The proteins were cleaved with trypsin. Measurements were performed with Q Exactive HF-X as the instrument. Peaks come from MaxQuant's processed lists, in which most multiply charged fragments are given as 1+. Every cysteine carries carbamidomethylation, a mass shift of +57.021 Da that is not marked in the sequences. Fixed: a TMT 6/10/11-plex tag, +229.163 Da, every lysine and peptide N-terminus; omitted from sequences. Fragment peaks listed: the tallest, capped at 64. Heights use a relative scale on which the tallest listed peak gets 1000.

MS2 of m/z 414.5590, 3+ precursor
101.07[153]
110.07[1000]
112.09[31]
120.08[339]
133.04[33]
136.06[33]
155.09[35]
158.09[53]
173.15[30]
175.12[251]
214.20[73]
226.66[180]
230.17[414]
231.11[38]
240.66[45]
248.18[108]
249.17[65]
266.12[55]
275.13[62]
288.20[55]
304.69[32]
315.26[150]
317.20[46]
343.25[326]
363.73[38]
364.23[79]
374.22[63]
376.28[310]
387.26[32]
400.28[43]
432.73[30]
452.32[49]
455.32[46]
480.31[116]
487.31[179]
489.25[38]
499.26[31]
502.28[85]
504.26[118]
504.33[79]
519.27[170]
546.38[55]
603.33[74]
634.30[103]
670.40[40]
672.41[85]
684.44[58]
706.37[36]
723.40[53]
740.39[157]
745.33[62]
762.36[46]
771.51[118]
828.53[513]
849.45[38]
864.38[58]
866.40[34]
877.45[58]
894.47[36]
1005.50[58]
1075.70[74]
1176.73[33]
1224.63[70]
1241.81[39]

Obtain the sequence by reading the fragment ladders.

The uncharged mass of the precursor at m/z 414.5590 (3+) is 1240.655 Da.

y series, C-terminal end first, starting from the mass of water plus a proton (19.018):
y1 175.12: +156.10 = R
y2 288.20: +113.08 = L/I
y4 519.27: +231.07 = a gap that may be A + C(+57.02) (this step gives no order)
y5 634.30: +115.03 = D
y6 762.36: +128.06 = Q
Last y -> MH+ (whole peptide): 479.30 = a gap that may be H + L/I, after taking off the terminal +229.16 (this step gives no order)

Stepping through the b ions from the N-terminus, beginning from a proton (1.007):
b1 343.25: +342.24 = L/I with the terminal +229.16
b2 480.31: +137.06 = H
b4 723.40: +243.09 = a gap that may be D + Q, or E + N, or G + W (this step gives no order)

These steps get as far as LHQD<231.07>LR, leaving the gaps open. Read L as L or I.

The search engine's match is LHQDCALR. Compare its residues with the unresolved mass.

- C(cam)A: calculated 231.068, observed 231.07
Total: 1240.655 Da calculated, 1240.655 Da from the precursor.

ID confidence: secure
Fragment assignments: y1 at 175.12 | y2 at 288.20 | y4 at 519.27 | y5 at 634.30 | y6 at 762.36 | b1 at 343.25 | b2 at 480.31 | b2(2+) at 240.66 | b3(2+) at 304.69 | b4 at 723.40 | y1-NH3 at 158.09 | y6-NH3 at 745.33 | b4-NH3 at 706.37 | b5-NH3 at 866.40 | a1 at 315.26 | a2 at 452.32 | immonium Q at 101.07 | immonium H at 110.07 | immonium R-NH3 at 112.09 | immonium C(cam) at 133.04 | cleaved tag at 230.17